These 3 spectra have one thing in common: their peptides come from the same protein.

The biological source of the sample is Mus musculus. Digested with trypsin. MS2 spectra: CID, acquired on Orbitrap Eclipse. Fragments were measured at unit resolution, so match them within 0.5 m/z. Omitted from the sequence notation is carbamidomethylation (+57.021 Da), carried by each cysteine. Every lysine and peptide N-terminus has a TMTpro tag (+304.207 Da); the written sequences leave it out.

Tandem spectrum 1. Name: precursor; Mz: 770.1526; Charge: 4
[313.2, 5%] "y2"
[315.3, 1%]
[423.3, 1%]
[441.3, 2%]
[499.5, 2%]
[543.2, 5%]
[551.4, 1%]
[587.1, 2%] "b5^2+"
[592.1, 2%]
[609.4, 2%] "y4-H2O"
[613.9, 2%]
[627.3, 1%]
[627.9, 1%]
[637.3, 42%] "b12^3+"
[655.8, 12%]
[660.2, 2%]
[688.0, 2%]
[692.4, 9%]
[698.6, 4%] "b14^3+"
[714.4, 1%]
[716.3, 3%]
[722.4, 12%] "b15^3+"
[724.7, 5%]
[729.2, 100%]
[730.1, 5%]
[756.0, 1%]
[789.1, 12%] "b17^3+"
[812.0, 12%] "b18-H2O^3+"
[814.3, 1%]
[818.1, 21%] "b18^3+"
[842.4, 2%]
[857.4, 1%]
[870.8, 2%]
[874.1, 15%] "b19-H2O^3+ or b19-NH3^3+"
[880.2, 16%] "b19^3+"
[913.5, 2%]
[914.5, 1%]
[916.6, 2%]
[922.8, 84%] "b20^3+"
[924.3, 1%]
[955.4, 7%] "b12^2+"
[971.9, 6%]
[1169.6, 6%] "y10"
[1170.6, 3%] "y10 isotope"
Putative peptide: KVQHAPPEMGPQPSAEASWQFF
Confidence in the match: 99%
Other contenders: none

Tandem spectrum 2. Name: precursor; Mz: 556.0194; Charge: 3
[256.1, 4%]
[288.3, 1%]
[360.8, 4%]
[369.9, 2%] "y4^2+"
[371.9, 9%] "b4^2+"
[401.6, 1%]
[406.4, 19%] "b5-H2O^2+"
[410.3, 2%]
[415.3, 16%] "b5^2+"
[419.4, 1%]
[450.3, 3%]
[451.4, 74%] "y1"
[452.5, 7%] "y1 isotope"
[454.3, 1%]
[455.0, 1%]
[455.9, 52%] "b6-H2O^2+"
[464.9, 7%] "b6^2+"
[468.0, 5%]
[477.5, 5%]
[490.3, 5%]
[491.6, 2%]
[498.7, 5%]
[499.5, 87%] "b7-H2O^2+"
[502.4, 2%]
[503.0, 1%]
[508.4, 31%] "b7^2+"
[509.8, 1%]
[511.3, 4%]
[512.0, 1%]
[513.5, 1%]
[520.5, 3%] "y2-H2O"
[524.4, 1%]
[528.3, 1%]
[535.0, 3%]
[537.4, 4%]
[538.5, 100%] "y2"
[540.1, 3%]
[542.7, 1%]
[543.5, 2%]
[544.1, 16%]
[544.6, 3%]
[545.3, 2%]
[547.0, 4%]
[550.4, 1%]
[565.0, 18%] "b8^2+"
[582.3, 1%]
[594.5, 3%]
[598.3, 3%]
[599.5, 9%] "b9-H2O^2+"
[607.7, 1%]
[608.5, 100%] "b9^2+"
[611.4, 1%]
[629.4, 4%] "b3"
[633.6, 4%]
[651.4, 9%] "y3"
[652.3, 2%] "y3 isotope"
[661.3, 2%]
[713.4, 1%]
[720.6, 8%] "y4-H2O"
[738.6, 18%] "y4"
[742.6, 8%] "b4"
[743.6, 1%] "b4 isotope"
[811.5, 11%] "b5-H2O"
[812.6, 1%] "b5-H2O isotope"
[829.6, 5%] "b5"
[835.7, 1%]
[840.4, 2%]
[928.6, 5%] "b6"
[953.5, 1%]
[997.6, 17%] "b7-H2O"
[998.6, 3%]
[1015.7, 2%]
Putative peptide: PLNLSVSLSK
Confidence in the match: 99%
Other contenders: none

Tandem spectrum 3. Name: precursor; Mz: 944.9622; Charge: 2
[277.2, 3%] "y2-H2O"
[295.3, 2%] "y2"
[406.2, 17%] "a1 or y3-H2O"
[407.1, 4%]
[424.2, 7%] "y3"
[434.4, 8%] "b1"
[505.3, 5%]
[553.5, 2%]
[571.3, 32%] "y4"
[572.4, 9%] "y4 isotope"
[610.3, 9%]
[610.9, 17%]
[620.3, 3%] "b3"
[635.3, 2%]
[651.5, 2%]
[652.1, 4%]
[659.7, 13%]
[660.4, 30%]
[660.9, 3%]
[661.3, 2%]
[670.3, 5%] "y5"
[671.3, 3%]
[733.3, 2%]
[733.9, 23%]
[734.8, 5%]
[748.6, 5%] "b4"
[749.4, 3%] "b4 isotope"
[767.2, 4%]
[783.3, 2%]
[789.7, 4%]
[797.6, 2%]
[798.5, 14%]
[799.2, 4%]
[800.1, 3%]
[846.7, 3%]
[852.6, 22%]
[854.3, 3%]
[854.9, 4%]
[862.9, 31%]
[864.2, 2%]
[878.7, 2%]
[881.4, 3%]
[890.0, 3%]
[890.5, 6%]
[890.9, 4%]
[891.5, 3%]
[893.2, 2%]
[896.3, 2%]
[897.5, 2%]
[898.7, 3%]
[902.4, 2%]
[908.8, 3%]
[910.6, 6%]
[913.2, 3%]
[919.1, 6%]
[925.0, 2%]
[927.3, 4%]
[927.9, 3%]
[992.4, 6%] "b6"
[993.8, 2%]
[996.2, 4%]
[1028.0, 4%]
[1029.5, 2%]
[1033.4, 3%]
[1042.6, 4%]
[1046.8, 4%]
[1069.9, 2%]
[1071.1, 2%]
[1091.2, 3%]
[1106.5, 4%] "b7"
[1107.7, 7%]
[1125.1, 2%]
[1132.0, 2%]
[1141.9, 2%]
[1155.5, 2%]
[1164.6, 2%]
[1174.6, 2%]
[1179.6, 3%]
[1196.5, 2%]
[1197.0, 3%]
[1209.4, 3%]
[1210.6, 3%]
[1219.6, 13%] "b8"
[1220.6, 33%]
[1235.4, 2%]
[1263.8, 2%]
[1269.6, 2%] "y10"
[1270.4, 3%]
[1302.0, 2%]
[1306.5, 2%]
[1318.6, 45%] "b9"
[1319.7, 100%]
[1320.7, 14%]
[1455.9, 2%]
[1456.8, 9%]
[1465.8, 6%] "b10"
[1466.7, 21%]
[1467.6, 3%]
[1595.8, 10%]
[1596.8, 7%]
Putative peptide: ESVQDENLVFEEF
Confidence in the match: 99%
Other contenders: none

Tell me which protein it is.
S-arrestin (Sag, P20443).

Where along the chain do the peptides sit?
KVQHAPPEMGPQPSAEASWQFF (177-198), PLNLSVSLSK (203-212), ESVQDENLVFEEF (367-379).

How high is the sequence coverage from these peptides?
A total of 45 of 403 residues (11%).